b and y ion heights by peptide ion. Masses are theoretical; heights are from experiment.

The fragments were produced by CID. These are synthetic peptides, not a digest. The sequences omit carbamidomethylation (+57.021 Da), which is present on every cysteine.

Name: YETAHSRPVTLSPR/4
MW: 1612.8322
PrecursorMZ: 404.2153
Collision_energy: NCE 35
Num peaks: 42
175.119 2 y1
180.106 2 y3(2+)
236.648 2 y4(2+)
272.172 18 y2
282.468 1 b7(3+)
287.171 1 y5(2+)
293.113 15 b2
301.632 6 b5(2+)
309.191 1 y8(3+)
314.819 1 b8(3+)
336.706 1 y6(2+)
338.201 1 y9(3+)
347.842 3 b9(3+)
359.204 28 y3
381.524 16 b10(3+)
383.888 29 y10(3+)
385.232 9 y7(2+)
394.161 3 b3
419.219 2 b11(3+)
423.199 1 b7(2+)
463.283 4 y8(2+)
465.198 1 b4
471.725 1 b8(2+)
472.288 60 y4
480.581 1 b13(3+)
484.264 100 y13(3+)
506.799 22 y9(2+)
521.259 5 b9(2+)
571.783 32 b10(2+)
573.336 9 y5
575.328 9 y10(2+)
602.257 1 b5
610.847 3 y11(2+)
628.325 14 b11(2+)
661.370 1 y12(2+)
671.841 1 b12(2+)
672.404 1 y6
689.289 1 b6
725.892 1 y13(2+)
769.457 1 y7
845.390 1 b7
1142.559 1 b10

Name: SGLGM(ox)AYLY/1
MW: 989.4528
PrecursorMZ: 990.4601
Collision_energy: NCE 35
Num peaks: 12
295.165 1 y2
315.166 1 b4
458.229 1 y3
462.202 3 b5
529.266 1 y4
533.239 11 b6
676.301 2 y5
696.302 41 b7
733.323 4 y6
809.386 100 b8
846.407 4 y7
903.428 1 y8

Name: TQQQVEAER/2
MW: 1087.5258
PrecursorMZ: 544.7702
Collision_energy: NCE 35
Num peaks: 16
175.119 7 y1
230.114 40 b2
302.158 4 y5(2+)
304.162 21 y2
358.172 12 b3
375.199 23 y3
430.217 22 y7(2+)
486.231 24 b4
504.241 58 y4
585.299 17 b5
603.310 43 y5
714.342 11 b6
731.368 62 y6
785.379 10 b7
859.427 100 y7
914.421 10 b8